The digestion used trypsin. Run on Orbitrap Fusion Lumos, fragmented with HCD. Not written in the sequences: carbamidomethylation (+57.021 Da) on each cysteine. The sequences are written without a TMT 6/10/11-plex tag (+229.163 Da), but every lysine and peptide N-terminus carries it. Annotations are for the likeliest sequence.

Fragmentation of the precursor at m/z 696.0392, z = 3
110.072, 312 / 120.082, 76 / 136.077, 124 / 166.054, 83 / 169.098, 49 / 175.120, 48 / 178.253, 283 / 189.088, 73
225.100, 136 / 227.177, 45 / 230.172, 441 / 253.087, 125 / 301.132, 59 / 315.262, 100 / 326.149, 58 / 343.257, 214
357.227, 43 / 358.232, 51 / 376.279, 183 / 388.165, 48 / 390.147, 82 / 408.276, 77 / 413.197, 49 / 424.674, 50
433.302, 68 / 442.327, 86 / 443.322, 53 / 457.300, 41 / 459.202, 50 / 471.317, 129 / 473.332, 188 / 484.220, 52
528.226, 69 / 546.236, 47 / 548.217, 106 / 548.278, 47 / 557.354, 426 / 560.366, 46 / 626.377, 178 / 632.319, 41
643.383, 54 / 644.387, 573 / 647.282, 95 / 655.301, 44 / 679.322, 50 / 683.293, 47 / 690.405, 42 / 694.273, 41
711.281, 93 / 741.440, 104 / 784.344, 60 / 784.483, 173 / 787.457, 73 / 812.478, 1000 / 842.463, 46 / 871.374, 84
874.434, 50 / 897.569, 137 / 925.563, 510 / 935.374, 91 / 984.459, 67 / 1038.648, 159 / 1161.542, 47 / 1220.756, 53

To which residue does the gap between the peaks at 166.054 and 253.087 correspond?
The residue matching the gap of 87.033 is serine (S), residue mass 87.032.

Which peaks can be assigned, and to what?
H immonium 110.072; Y immonium 136.077; y1+ 166.054; internal PA 169.098; y2-CH4SO+ 189.088; internal SH 225.100; internal II 227.177; tag ion 230.172; y2+ 253.087; internal HY 301.132; a1+ 315.262; y3-CH4SO+ 326.149; b1+ 343.257; internal SHY 388.165; y3+ 390.147; y7++ 424.674; b2+ 442.327; internal HYGT 459.202; y5-CH4SO+ 484.220; y5+ 548.217; b3+ 557.354; b4-H2O+ 626.377; b4+ 644.387; y6-CH4SO+ 647.282; y6+ 711.281; b5+ 741.440; y7-CH4SO+ 784.344; a6+ 784.483; b6+ 812.478; y8-CH4SO+ 871.374; a7+ 897.569; b7+ 925.563; y8+ 935.374; y9-CH4SO+ 984.459; b8+ 1038.648; y10+ 1161.542; b10-H2O+ 1220.756

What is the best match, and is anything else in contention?
* LVDSPAIILSHYGTHSM(ox) (prob. 99%)

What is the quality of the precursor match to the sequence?
The mass error is +9.1 ppm, as the calculated m/z is 696.0329.

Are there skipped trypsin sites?
It has none.

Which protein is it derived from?
Chaperone protein HtpG (htpG, Q24VT7), residues 519 to 535.